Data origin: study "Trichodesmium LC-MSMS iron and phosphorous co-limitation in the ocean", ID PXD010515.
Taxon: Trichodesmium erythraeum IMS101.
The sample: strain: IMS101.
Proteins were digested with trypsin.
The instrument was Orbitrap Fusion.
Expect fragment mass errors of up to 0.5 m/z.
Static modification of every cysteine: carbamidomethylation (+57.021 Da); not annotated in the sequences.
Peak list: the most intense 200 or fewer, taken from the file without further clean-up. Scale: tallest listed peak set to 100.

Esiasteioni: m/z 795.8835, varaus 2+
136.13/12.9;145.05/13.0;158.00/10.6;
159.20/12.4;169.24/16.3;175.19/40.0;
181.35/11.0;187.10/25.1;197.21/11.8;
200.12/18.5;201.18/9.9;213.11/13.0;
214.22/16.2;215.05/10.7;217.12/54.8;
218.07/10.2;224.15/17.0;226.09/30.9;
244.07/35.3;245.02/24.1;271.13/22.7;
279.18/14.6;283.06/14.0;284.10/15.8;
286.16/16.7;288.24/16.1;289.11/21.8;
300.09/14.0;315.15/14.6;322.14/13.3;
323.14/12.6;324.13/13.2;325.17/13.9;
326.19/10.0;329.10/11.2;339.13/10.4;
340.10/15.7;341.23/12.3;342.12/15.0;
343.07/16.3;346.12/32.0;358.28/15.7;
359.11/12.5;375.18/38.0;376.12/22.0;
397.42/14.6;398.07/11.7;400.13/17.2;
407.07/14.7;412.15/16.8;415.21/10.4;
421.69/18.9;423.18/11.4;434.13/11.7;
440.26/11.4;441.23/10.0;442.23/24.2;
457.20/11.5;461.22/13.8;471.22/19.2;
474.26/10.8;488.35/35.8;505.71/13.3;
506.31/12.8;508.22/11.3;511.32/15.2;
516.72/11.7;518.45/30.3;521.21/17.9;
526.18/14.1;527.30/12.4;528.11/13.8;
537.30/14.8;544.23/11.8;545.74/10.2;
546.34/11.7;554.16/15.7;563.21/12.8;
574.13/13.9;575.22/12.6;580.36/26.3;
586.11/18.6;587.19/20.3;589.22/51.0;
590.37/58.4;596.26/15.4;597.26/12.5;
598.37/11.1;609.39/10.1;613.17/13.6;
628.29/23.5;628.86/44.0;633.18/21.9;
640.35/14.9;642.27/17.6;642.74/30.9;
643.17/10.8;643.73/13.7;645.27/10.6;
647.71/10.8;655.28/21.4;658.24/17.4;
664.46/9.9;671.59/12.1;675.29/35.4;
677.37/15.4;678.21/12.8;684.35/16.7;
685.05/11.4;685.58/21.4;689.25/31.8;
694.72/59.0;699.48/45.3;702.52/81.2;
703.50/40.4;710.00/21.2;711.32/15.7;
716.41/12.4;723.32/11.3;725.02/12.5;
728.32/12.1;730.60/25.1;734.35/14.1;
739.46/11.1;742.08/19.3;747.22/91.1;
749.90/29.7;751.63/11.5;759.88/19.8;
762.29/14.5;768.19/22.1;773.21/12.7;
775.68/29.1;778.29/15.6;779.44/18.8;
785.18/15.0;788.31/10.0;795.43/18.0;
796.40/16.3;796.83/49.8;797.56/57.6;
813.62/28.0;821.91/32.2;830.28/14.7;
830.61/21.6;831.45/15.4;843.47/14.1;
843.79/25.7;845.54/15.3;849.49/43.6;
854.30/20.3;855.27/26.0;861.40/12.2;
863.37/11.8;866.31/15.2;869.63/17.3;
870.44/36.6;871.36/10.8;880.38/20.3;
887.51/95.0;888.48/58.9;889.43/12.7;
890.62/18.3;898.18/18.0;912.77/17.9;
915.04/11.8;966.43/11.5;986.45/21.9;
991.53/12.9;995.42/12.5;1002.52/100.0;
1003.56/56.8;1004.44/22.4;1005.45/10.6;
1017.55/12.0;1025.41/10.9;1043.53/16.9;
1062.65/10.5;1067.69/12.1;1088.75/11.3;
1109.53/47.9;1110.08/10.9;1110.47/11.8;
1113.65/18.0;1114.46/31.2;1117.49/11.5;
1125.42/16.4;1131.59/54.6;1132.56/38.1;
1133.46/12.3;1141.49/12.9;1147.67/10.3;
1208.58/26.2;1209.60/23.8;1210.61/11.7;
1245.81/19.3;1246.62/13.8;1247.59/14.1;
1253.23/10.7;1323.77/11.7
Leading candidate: TDENEDGQLTLSIR - 99%
PTMs: none
Molecular formula: C64H107N19O28
Monoisotopic mass: 1589.7533 Da
Mass error: -0.5 ppm
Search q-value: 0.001
Source protein: SSU ribosomal protein S1P (Tery_4663, Q10VU3)
Residues: 88-101
Cleavage: one end was not made by the enzyme
Assignments:
175.19  y1
288.24  y2
375.18  y3
488.35  y4
702.52  y6
830.61  y7
887.51  y8
1002.52  y9
1131.59  y10
217.12  b2
346.12  b3
589.22  b5
703.50  y6 isotope
888.48  y8 isotope
1003.56  y9 isotope
1132.56  y10 isotope